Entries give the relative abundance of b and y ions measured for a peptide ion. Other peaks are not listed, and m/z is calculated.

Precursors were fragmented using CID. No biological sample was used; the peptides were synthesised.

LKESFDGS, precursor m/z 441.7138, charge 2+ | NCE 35
'163.071','190' "y2+"
'229.634','30' "b4++"
'242.186','999' "b2+"
'278.098','110' "y3+"
'303.168','30' "b5++"
'360.682','80' "b6++"
'371.229','190' "b3+"
'389.193','260' "b7++"
'425.167','300' "y4+"
'458.261','260' "b4+"
'512.199','130' "y5+"
'605.329','609' "b5+"
'641.241','979' "y6+"
'720.356','659' "b6+"
'769.336','280' "y7+"
'777.378','410' "b7+"

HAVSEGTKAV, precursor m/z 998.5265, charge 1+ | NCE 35
'308.172','10' "b3+"
'395.204','20' "b4+"
'475.287','30' "y5+"
'524.246','160' "b5+"
'581.268','100' "b6+"
'604.330','40' "y6+"
'682.315','330' "b7+"
'691.362','250' "y7+"
'790.430','290' "y8+"
'810.410','999' "b8+"
'861.468','110' "y9+"
'881.448','529' "b9+"

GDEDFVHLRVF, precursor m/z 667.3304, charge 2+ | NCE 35
'265.155','10' "y2+"
'302.098','20' "b3+"
'336.203','60' "y5++"
'385.737','20' "y6++"
'417.125','70' "b4+"
'421.256','340' "y3+"
'457.206','20' "b8++"
'459.271','90' "y7++"
'516.785','130' "y8++"
'534.340','380' "y4+"
'535.257','999' "b9++"
'564.194','150' "b5+"
'581.306','639' "y9++"
'584.791','659' "b10++"
'638.820','110' "y10++"
'671.399','90' "y5+"
'770.467','300' "y6+"
'800.321','230' "b7+"
'913.405','290' "b8+"
'917.536','140' "y7+"
'1032.562','70' "y8+"
'1069.506','80' "b9+"
'1161.605','10' "y9+"

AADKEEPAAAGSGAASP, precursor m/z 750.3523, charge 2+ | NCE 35
'258.108','44' "b3+"
'274.140','22' "y3+"
'345.177','100' "y4+"
'386.203','55' "b4+"
'402.198','122' "y5+"
'515.246','133' "b5+"
'546.252','533' "y7+"
'549.757','44' "b12++"
'617.289','466' "y8+"
'621.802','78' "y14++"
'644.289','921' "b6+"
'649.305','89' "b15++"
'679.315','355' "y15++"
'688.326','311' "y9+"
'692.821','155' "b16++"
'714.834','255' "y16++"
'741.341','400' "b7+"
'812.378','266' "b8+"
'856.416','999' "y11+"
'883.416','599' "b9+"
'954.453','988' "b10+"
'985.458','67' "y12+"
'1011.474','155' "b11+"
'1098.506','255' "b12+"
'1114.501','44' "y13+"
'1155.528','178' "b13+"
'1226.565','100' "b14+"
'1242.596','22' "y14+"